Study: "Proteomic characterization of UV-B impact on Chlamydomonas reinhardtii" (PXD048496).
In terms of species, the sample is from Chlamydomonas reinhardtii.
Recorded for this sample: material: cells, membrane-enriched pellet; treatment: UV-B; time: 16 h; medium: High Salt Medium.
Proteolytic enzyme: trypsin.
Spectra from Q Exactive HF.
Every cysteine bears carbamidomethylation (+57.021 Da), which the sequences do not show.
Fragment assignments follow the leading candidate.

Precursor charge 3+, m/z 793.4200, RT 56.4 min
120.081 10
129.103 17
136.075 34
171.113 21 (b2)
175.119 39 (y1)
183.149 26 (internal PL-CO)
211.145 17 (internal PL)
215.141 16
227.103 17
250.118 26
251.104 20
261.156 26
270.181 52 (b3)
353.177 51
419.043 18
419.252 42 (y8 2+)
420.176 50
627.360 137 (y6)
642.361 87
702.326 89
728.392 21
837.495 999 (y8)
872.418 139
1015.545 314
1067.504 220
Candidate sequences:
  VAVLSTGDEVVDPSTAPLGPGQIR	60%
Precursor neutral mass: 2377.238 Da